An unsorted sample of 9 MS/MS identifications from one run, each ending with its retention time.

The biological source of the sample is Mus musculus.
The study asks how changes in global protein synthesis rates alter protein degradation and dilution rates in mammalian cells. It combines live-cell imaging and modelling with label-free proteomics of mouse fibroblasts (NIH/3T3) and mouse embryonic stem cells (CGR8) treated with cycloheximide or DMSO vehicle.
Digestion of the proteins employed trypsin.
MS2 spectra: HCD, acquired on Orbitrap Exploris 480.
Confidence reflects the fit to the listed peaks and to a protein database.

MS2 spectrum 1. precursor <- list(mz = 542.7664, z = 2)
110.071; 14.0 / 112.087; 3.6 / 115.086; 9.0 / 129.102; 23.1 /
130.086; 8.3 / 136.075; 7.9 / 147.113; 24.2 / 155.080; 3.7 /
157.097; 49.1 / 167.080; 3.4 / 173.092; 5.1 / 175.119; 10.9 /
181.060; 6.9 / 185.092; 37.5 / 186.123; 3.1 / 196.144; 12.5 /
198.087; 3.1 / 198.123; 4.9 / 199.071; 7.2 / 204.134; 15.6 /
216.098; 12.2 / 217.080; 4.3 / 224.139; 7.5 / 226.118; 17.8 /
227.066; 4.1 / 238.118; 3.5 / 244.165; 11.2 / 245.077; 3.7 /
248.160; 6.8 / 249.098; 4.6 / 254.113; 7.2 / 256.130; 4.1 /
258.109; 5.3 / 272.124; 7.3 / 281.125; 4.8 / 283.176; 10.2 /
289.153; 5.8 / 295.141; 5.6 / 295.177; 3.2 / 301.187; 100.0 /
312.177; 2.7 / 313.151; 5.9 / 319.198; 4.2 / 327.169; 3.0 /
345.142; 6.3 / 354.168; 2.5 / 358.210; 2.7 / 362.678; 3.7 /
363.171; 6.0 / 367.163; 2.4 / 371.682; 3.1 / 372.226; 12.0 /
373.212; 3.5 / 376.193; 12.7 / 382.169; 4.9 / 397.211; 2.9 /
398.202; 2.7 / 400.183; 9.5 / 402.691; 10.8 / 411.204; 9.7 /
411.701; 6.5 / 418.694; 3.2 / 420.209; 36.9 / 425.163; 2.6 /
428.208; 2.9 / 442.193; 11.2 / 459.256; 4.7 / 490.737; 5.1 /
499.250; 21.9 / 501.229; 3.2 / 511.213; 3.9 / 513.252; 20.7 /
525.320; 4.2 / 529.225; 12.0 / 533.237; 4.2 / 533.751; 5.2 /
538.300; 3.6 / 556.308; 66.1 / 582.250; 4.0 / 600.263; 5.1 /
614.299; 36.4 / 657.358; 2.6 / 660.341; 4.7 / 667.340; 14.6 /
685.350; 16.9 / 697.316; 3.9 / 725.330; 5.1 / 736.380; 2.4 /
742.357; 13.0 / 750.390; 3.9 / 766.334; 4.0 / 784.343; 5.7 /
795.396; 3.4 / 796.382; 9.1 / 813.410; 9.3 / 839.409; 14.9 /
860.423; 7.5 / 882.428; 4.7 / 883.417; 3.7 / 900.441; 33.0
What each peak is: 147.113 -> y1 +K | 204.134 -> y2 +G | 301.187 -> y3 +P | 372.226 -> y4 +A | 459.256 -> y5 +S | 556.308 -> y6 +P | 685.350 -> y7 +E | 813.410 -> y8 +Q | 900.441 -> y9 +S | 499.250 -> y10++ +P | 185.092 -> b2 +SP | 272.124 -> b3 +S | 400.183 -> b4 +Q | 529.225 -> b5 +E | 784.343 -> b8 +PSA | 129.102 -> y1-H2O | 130.086 -> y1-NH3 | 186.123 -> y2-H2O | 283.176 -> y3-H2O | 538.300 -> y6-H2O | 667.340 -> y7-H2O | 795.396 -> y8-H2O | 796.382 -> y8-NH3 | 398.202 -> y8-H2O++ | 882.428 -> y9-H2O | 883.417 -> y9-NH3 | 490.737 -> y10-NH3++ | 167.080 -> b2-H2O | 254.113 -> b3-H2O | 382.169 -> b4-H2O | 511.213 -> b5-H2O | 766.334 -> b8-H2O | 157.097 -> a2 | 501.229 -> a5 | 155.080 -> int. PG | 198.087 -> int. SQ-H2O | 216.098 -> int. SQ | 226.118 -> int. APG | 238.118 -> int. PSA-H2O | 256.130 -> int. PSA | 258.109 -> int. QE | 295.141 -> int. PSQ-H2O | 313.151 -> int. PSQ | 345.142 -> int. SQE | 442.193 -> int. PSQE
Possible identities:
#1 SPSQEPSAPGK [99%]
RT (min): 37.0

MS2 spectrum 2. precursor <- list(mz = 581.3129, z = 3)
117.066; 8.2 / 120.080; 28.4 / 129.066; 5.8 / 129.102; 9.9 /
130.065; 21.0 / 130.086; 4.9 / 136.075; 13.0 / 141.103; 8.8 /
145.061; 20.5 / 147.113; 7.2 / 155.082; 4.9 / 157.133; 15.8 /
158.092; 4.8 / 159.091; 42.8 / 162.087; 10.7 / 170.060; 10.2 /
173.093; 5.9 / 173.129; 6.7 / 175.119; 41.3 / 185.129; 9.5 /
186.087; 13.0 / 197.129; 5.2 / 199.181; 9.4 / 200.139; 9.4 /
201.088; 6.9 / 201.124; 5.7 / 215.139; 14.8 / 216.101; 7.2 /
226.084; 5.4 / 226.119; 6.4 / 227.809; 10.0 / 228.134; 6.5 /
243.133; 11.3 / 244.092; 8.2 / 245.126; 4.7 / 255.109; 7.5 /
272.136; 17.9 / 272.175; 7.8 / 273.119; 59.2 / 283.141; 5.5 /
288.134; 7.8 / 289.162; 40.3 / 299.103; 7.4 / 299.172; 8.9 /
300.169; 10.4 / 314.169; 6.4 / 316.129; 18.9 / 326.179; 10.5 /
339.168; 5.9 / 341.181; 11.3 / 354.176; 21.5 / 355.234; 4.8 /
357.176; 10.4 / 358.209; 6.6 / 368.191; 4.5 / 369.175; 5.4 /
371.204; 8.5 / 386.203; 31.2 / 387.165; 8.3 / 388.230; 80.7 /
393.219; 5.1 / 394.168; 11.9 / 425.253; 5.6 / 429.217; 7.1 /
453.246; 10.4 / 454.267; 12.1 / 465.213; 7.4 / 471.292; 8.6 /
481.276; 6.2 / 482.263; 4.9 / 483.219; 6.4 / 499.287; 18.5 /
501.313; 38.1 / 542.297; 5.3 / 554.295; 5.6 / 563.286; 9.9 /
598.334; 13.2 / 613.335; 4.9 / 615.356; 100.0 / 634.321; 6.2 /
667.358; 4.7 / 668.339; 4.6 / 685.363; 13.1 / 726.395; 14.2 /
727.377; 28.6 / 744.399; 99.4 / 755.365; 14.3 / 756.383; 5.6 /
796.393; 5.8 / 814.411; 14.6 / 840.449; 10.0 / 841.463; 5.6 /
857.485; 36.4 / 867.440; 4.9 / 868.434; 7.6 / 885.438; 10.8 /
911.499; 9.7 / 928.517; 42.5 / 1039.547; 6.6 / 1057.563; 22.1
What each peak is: 175.119 -> y1 +R | 289.162 -> y2 +N | 388.230 -> y3 +V | 501.313 -> y4 +L | 615.356 -> y5 +N | 744.399 -> y6 +E | 857.485 -> y7 +L | 928.517 -> y8 +A | 1057.563 -> y9 +E | 145.061 -> b2 +SG | 273.119 -> b3 +Q | 386.203 -> b4 +L | 499.287 -> b5 +L | 685.363 -> b6 +W | 814.411 -> b7 +E | 885.438 -> b8 +A | 158.092 -> y1-NH3 | 272.136 -> y2-NH3 | 371.204 -> y3-NH3 | 598.334 -> y5-NH3 | 726.395 -> y6-H2O | 727.377 -> y6-NH3 | 840.449 -> y7-NH3 | 911.499 -> y8-NH3 | 1039.547 -> y9-H2O | 255.109 -> b3-H2O | 368.191 -> b4-H2O | 369.175 -> b4-NH3 | 481.276 -> b5-H2O | 482.263 -> b5-NH3 | 667.358 -> b6-H2O | 668.339 -> b6-NH3 | 796.393 -> b7-H2O | 867.440 -> b8-H2O | 117.066 -> a2 | 245.126 -> a3 | 358.209 -> a4 | 471.292 -> a5 | 157.133 -> int. AL-CO | 173.093 -> int. EA-CO | 185.129 -> int. AL | 186.087 -> int. GQ | 200.139 -> int. NL-CO | 201.088 -> int. EA | 215.139 -> int. LE-CO | 226.084 -> int. EN-H2O | 228.134 -> int. NL | 243.133 -> int. LE | 244.092 -> int. EN | 272.175 -> int. LW-CO | 288.134 -> int. WE-CO | 299.172 -> int. GQL | 300.169 -> int. LW | 314.169 -> int. EAL | 316.129 -> int. WE | 339.168 -> int. LEN-H2O | 355.234 -> int. QLL | 357.176 -> int. LEN | 387.165 -> int. WEA | 542.297 -> int. LLWE | 159.091 -> immonium W
Possible identities:
#1 SGQLLWEALENLVNR [99%]
RT (min): 135.0

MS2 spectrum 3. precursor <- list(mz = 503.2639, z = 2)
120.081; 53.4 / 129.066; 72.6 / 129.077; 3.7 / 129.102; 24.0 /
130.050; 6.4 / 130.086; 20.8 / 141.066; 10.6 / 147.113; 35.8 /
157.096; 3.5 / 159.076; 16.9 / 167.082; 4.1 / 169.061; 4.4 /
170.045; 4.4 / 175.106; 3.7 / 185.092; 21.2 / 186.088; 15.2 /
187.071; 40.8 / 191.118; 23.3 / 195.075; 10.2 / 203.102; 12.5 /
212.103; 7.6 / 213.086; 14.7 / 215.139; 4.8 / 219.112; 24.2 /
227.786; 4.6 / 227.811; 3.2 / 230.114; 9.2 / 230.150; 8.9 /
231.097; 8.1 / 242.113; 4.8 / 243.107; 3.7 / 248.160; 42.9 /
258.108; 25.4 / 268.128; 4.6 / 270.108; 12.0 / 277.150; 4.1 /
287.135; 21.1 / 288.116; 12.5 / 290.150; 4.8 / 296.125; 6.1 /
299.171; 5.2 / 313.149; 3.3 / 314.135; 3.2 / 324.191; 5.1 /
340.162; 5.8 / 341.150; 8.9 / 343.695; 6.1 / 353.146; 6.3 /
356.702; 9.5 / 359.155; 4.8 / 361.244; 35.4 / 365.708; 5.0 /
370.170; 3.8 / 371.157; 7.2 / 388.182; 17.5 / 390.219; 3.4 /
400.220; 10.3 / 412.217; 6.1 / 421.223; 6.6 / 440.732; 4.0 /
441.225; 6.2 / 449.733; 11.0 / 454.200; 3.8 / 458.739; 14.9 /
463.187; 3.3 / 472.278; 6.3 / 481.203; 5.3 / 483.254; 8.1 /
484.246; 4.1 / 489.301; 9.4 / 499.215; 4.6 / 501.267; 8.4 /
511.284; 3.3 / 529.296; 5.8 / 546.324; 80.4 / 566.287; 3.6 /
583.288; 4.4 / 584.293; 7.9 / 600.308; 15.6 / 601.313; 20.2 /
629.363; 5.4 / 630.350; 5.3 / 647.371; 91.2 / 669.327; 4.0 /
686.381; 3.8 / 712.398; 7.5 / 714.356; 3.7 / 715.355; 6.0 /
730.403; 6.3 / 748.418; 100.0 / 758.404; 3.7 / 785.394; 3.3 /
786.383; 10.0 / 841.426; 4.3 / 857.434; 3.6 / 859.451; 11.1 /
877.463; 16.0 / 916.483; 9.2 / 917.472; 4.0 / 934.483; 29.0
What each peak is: 147.113 -> y1 +K | 248.160 -> y2 +T | 361.244 -> y3 +L | 489.301 -> y4 +Q | 546.324 -> y5 +G | 647.371 -> y6 +T | 324.191 -> y6++ | 748.418 -> y7 +T | 877.463 -> y8 +E | 934.483 -> y9 +G | 129.066 -> b2 +AG | 258.108 -> b3 +E | 359.155 -> b4 +T | 129.102 -> y1-H2O | 130.086 -> y1-NH3 | 230.150 -> y2-H2O | 472.278 -> y4-NH3 | 529.296 -> y5-NH3 | 629.363 -> y6-H2O | 630.350 -> y6-NH3 | 730.403 -> y7-H2O | 365.708 -> y7-H2O++ | 859.451 -> y8-H2O | 458.739 -> y9-H2O++ | 499.215 -> b6-H2O | 230.114 -> a3 | 141.066 -> int. TG-H2O | 159.076 -> int. TG | 169.061 -> int. GE-H2O | 175.106 -> int. TT-CO | 185.092 -> int. TT-H2O | 186.088 -> int. GQ | 187.071 -> int. GE | 203.102 -> int. TT | 213.086 -> int. ET-H2O | 215.139 -> int. LT | 231.097 -> int. ET | 270.108 -> int. GET-H2O | 287.135 -> int. TGQ | 288.116 -> int. GET | 299.171 -> int. GQL | 388.182 -> int. TTGQ | 400.220 -> int. TGQL
Possible identities:
#1 AGETTGQLTK [99%]
Further peaks fit a co-eluting peptide: FAANPNQNK (2+, m/z 502.25): 219.112 -> b2 | 290.150 -> b3 | 600.308 -> y5 | 714.356 -> y6 | 785.394 -> y7
RT (min): 38.7

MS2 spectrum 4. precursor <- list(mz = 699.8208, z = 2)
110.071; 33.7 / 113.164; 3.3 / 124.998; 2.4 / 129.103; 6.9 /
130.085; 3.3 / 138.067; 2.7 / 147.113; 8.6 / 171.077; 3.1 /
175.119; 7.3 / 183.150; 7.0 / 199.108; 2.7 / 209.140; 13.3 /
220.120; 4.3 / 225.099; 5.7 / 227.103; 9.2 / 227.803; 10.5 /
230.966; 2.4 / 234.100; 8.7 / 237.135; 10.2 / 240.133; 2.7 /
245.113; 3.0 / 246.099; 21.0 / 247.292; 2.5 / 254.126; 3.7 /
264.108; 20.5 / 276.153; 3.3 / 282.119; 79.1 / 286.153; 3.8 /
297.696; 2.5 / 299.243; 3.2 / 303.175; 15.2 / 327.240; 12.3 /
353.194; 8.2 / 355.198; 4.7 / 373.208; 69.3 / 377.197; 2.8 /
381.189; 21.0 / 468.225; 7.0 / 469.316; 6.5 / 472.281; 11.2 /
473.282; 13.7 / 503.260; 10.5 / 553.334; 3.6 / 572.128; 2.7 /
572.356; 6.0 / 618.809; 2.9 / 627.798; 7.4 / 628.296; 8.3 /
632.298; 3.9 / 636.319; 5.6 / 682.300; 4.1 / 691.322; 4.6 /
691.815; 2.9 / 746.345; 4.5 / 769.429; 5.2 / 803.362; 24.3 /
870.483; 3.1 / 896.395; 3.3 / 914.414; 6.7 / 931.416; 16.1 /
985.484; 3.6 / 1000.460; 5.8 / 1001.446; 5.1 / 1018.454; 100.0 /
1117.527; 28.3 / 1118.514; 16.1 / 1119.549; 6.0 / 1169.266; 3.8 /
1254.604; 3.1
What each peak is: 175.119 -> y1 +R | 303.175 -> y2 +Q | 503.260 -> y4 +AE | 632.298 -> y5 +E | 746.345 -> y6 +N | 803.362 -> y7 +G | 931.416 -> y8 +Q | 1018.454 -> y9 +S | 1117.527 -> y10 +V | 1254.604 -> y11 +H | 627.798 -> y11++ | 282.119 -> b3 +GSH | 381.189 -> b4 +V | 468.225 -> b5 +S | 896.395 -> b9 | 286.153 -> y2-NH3 | 914.414 -> y8-NH3 | 1000.460 -> y9-H2O | 1001.446 -> y9-NH3 | 264.108 -> b3-H2O | 254.126 -> a3 | 353.194 -> a4 | 691.322 -> prec-NH3++ | 209.140 -> int. HV-CO | 225.099 -> int. SH | 237.135 -> int. HV | 110.071 -> immonium H | 628.296 -> y11++ M+1
Possible identities:
#1 GSHVSQGNEAEQR [99%]
RT (min): 29.3

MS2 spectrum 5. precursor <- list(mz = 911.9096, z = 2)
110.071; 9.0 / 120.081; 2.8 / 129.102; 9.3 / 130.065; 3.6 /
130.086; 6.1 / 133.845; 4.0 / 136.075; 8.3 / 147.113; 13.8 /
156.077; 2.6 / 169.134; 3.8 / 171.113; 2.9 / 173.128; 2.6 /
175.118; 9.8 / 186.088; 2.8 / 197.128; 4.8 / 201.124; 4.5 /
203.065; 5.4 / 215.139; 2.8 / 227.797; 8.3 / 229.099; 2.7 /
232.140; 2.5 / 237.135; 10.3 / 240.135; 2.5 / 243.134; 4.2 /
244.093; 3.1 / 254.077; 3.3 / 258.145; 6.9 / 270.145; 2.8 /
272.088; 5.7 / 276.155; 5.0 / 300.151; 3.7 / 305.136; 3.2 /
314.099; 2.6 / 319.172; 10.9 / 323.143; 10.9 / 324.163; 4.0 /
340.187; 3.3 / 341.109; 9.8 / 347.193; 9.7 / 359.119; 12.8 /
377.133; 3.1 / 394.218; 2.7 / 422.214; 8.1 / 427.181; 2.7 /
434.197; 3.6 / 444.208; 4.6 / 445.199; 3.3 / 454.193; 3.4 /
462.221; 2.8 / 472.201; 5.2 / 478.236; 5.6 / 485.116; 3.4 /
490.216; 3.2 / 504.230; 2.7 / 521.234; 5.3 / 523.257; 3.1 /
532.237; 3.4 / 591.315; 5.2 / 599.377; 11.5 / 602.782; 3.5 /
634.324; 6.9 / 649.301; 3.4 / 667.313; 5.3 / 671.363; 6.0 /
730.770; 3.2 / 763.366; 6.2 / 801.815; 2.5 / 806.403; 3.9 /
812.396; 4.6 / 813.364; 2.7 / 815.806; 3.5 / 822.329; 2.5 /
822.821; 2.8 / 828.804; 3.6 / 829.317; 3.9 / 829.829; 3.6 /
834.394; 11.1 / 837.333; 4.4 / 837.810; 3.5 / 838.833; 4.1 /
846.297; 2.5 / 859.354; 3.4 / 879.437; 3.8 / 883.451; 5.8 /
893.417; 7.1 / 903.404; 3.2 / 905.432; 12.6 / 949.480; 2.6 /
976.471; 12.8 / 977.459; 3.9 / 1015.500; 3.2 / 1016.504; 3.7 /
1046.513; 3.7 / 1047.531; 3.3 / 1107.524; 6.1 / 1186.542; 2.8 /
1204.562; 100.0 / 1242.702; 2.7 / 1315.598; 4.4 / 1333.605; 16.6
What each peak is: 175.118 -> y1 +R | 232.140 -> y2 +G | 319.172 -> y3 +S | 434.197 -> y4 +D | 521.234 -> y5 +S | 634.324 -> y6 +L | 763.366 -> y7 +E | 834.394 -> y8 +A | 905.432 -> y9 +A | 976.471 -> y10 +A | 1107.524 -> y11 +M | 1204.562 -> y12 +P | 602.782 -> y12++ | 1333.605 -> y13 +E | 667.313 -> y13++ | 203.065 -> b2 +DS | 377.133 -> b4 +SS | 490.216 -> b5 +L | 444.208 -> y9-H2O++ | 1186.542 -> y12-H2O | 1315.598 -> y13-H2O | 272.088 -> b3-H2O | 359.119 -> b4-H2O | 472.201 -> b5-H2O | 462.221 -> a5 | 903.404 -> prec-NH3++ | 173.128 -> int. SL-CO | 201.124 -> int. SL | 215.139 -> int. LE-CO | 229.099 -> int. PM | 243.134 -> int. LE | 340.187 -> int. LEP
Possible identities:
#1 DSSSLEPMAAAELSDSGR [99%]
RT (min): 96.2

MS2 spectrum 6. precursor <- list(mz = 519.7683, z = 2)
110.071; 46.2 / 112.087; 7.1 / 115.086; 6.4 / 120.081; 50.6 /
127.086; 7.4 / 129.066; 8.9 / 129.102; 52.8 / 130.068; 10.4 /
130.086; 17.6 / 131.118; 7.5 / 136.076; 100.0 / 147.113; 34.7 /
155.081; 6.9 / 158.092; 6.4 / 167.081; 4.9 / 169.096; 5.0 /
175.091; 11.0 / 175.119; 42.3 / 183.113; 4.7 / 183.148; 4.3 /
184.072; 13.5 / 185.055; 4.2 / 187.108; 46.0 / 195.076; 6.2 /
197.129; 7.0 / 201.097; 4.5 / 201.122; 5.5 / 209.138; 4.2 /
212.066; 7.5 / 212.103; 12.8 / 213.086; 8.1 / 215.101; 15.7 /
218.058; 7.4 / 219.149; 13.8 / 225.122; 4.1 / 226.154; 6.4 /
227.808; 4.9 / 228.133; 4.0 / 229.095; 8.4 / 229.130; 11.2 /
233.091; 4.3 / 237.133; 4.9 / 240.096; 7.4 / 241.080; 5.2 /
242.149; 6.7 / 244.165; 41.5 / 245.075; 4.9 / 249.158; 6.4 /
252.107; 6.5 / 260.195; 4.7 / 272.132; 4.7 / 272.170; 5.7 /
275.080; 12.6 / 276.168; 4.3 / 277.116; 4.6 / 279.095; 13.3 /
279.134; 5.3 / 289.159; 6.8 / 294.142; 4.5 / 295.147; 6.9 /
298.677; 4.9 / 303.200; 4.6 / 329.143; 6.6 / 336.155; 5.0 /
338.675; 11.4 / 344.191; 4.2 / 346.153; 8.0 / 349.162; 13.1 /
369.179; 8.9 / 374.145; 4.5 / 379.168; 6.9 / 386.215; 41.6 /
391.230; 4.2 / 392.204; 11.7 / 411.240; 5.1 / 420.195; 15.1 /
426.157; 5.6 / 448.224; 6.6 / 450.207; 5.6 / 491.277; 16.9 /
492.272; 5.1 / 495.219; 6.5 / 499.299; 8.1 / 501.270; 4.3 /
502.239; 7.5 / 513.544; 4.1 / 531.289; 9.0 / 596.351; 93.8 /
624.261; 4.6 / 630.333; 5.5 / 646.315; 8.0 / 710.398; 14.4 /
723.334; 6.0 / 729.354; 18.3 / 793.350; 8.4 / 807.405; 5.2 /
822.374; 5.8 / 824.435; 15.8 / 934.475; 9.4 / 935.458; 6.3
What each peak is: 175.119 -> y1 +R | 289.159 -> y2 +N | 386.215 -> y3 +P | 499.299 -> y4 +L | 596.351 -> y5 +P | 298.677 -> y5++ | 710.398 -> y6 +N | 824.435 -> y7 +N | 215.101 -> b2 +DV | 329.143 -> b3 +N | 158.092 -> y1-NH3 | 272.132 -> y2-NH3 | 807.405 -> y7-NH3 | 426.157 -> b4-NH3 | 187.108 -> a2 | 112.087 -> immonium R-NH3
Possible identities:
#1 DVNNPLPNR [99%]
RT (min): 59.8

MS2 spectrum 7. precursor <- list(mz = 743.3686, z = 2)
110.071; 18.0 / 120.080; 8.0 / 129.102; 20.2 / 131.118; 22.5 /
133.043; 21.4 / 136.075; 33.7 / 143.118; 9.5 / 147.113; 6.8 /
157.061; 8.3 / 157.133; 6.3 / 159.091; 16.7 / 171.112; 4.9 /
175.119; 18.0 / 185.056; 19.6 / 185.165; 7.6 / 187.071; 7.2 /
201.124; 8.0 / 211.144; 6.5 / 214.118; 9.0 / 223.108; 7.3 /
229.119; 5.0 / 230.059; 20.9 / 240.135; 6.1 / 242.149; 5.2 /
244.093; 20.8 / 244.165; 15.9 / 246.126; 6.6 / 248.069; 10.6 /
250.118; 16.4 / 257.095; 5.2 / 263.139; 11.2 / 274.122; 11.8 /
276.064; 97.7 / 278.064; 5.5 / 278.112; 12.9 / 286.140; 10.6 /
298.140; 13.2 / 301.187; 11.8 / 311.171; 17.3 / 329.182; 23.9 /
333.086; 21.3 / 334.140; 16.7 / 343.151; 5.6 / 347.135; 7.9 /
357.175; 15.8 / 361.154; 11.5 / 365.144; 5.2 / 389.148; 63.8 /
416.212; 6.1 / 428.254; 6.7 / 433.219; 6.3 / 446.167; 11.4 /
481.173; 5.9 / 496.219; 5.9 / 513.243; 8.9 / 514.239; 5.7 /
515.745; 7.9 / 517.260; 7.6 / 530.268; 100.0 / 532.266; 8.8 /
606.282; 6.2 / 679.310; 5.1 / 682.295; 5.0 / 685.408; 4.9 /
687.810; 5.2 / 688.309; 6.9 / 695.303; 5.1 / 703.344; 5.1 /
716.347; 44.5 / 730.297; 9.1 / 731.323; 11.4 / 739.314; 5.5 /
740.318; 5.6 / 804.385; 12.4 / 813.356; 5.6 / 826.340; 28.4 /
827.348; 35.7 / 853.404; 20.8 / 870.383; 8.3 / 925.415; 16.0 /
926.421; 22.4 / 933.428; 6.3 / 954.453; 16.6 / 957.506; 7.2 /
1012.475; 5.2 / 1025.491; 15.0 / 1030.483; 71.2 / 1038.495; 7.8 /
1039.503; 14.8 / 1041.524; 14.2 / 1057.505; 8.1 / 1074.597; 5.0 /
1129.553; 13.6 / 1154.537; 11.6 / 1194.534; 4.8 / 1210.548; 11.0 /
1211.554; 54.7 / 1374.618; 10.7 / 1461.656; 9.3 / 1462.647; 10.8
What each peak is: 147.113 -> y1 +K | 244.165 -> y2 +P | 301.187 -> y3 +G | 416.212 -> y4 +D | 517.260 -> y5 +T | 703.344 -> y6 +W | 804.385 -> y7 +T | 933.428 -> y8 +E | 1030.483 -> y9 +P | 515.745 -> y9++ | 1129.553 -> y10 +V | 187.071 -> b2 +AD | 244.093 -> b3 +G | 357.175 -> b4 +I | 129.102 -> y1-H2O | 1012.475 -> y9-H2O | 329.182 -> a4 | 159.091 -> immonium W
Possible identities:
#1 ADGIVPETWTDGPK [90%]
Further peaks fit a co-eluting peptide: C[+57.0215]DLVNYSYGEATHWPNSGR (3+, m/z 742.66): 175.119 -> y1 | 276.064 -> b2 | 389.148 -> b3 | 530.268 -> y5 | 716.347 -> y6 | 853.404 -> y7 | 954.453 -> y8 | 1025.491 -> y9 | 1154.537 -> y10 | 1211.554 -> y11 | 1374.618 -> y12 | 1461.656 -> y13
RT (min): 93.4

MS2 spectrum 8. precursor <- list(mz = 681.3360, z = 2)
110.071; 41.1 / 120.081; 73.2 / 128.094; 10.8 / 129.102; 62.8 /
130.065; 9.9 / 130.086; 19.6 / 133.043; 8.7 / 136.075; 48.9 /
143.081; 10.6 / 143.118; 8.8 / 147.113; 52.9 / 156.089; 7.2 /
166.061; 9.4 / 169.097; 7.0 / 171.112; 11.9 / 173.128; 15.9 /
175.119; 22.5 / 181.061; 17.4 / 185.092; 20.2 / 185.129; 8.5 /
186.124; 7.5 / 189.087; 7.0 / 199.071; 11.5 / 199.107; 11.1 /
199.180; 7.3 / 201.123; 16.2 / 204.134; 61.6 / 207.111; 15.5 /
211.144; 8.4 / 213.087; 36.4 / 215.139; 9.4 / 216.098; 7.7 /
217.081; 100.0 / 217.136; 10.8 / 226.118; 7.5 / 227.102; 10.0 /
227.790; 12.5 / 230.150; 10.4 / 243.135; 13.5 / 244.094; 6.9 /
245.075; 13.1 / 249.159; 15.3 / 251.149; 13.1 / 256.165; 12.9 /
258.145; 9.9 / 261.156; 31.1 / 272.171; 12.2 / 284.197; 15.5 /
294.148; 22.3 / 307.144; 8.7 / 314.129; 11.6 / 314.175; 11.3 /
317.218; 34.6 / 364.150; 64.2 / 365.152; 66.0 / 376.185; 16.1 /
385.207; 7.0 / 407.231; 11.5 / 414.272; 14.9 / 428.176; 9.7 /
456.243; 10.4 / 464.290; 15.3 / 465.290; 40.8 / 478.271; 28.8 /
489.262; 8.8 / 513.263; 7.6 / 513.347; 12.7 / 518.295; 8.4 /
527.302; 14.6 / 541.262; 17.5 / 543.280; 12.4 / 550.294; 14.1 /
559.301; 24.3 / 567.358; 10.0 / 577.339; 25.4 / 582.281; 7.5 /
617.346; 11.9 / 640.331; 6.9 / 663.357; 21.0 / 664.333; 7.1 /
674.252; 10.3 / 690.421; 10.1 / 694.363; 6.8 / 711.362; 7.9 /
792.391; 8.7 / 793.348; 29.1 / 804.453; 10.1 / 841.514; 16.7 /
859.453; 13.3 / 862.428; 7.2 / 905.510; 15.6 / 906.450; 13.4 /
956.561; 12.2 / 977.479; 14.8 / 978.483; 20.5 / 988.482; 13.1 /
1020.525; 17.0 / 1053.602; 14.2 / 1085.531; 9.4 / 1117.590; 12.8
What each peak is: 147.113 -> y1 +K | 294.148 -> y2 +M[+15.9949] | 407.231 -> y3 +L | 478.271 -> y4 +A | 577.339 -> y5 +V | 690.421 -> y6 +L | 804.453 -> y7 +N | 905.510 -> y8 +T | 1020.525 -> y9 +D | 1117.590 -> y10 +P | 559.301 -> y10++ | 245.075 -> b2 +DE | 129.102 -> y1-H2O | 130.086 -> y1-NH3 | 230.150 -> y2-CH4SO | 414.272 -> y4-CH4SO | 841.514 -> y8-CH4SO | 527.302 -> y10-CH4SO++ | 550.294 -> y10-H2O++ | 217.081 -> a2 | 314.129 -> a3 | 284.197 -> int. LVA | 428.176 -> int. PDTN | 541.262 -> int. PDTNL | 640.331 -> int. PDTNLV
Possible identities:
#1 DEPDTNLVALM[+15.9949]K [99%]
RT (min): 84.3

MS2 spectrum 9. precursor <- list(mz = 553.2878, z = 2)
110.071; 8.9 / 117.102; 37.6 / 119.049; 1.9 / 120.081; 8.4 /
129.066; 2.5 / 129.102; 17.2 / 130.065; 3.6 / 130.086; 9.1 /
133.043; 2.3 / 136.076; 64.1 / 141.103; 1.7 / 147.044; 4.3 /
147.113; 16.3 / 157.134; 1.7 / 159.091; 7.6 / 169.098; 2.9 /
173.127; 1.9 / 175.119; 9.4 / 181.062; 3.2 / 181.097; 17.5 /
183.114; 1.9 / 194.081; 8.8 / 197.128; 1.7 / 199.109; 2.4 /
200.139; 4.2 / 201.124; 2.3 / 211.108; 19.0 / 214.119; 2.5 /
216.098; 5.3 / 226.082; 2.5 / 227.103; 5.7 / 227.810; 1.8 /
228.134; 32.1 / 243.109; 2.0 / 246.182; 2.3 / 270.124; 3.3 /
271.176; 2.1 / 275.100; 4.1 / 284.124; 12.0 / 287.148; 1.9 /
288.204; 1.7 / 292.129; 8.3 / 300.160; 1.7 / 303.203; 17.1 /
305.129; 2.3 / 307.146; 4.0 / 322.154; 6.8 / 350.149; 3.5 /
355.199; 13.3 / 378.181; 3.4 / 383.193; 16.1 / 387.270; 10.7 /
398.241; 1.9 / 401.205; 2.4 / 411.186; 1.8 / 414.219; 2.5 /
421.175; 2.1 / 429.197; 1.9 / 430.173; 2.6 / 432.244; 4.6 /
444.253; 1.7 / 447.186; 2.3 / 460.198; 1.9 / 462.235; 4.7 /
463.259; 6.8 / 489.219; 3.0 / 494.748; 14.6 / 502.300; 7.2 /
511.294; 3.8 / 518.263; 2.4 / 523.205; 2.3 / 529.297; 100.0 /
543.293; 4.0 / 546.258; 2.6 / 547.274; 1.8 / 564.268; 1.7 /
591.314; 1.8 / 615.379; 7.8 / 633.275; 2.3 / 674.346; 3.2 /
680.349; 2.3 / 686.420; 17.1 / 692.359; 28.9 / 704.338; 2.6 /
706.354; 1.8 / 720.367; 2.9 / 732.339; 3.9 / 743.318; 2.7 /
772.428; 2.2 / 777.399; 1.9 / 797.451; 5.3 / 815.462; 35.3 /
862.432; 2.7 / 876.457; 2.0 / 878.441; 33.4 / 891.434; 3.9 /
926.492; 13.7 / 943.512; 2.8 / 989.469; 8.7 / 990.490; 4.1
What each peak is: 147.113 -> y1 +K | 246.182 -> y2 +V | 303.203 -> y3 +G | 432.244 -> y4 +E | 529.297 -> y5 +P | 692.359 -> y6 +Y | 878.441 -> y7 +W | 228.134 -> b2 +VQ | 129.102 -> y1-H2O | 130.086 -> y1-NH3 | 674.346 -> y6-H2O | 989.469 -> y8-NH3 | 494.748 -> y8-H2O++ | 211.108 -> b2-NH3 | 200.139 -> a2 | 199.109 -> int. PE-CO | 227.103 -> int. PE | 284.124 -> int. PEG | 322.154 -> int. WY-CO | 350.149 -> int. WY | 383.193 -> int. PEGV | 447.186 -> int. YPEG | 136.076 -> immonium Y | 159.091 -> immonium W
Possible identities:
#1 VQWYPEGVK [99%]
Further peaks fit a co-eluting peptide: YQEALDVIR (2+, m/z 553.80): 175.119 -> y1 | 288.204 -> y2 | 292.129 -> b2 | 387.270 -> y3 | 421.175 -> b3 | 502.300 -> y4 | 615.379 -> y5 | 686.420 -> y6 | 815.462 -> y7
RT (min): 81.9